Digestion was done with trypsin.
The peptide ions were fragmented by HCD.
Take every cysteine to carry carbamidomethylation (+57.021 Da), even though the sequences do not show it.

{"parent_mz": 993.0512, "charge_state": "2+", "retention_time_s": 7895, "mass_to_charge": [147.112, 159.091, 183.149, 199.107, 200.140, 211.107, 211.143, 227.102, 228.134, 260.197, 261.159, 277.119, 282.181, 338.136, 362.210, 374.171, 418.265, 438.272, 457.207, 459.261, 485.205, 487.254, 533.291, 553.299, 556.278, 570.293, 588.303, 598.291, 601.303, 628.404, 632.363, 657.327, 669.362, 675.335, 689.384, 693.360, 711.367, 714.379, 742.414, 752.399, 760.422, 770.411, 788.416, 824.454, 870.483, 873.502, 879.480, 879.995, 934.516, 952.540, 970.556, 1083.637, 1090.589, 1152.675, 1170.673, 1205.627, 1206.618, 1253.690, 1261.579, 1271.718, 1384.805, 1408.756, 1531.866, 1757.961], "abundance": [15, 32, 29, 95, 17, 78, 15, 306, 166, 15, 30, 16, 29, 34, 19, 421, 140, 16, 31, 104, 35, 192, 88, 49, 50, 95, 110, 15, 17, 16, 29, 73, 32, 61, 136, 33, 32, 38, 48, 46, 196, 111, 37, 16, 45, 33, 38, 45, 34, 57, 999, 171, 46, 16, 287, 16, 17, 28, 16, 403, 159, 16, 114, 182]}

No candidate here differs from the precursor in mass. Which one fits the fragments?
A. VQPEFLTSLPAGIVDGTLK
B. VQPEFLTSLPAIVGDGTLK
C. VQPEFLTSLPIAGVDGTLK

C fits best. b and y ions matched: 17 for A, 17 for B and 19 for C.

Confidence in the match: high, 99%
What each peak is: y(1)+ (147.112) | y(2)+ (260.197) | y(4)+ (418.265) | y(5)+ (533.291) | y(6)+ (632.363) | y(7)+ (689.384) | y(8)+ (760.422) | y(9)+ (873.502) | y(10)+ (970.556) | y(11)+ (1083.637) | y(12)+ (1170.673) | y(13)+ (1271.718) | y(14)+ (1384.805) | y(15)+ (1531.866) | y(17)+ (1757.961) | y(17)++ (879.480) | b(2)+ (228.134) | b(5)+ (601.303) | b(6)+ (714.379) | y(8)-H2O+ (742.414) | y(10)-H2O+ (952.540) | y(12)-H2O+ (1152.675) | y(17)-H2O++ (870.483) | y(18)-H2O++ (934.516) | b(2)-NH3+ (211.107) | a(2)+ (200.140) | int LP-CO (183.149) | int PE-CO (199.107) | int LP (211.143) | int PE (227.102) | int FL (261.159) | int EF (277.119) | int PIA (282.181) | int FLT (362.210) | int PEF (374.171) | int PIAGV (438.272) | int PEFL (487.254) | int PIAGVD (553.299) | int PEFLT (588.303) | int PEFLTS (675.335)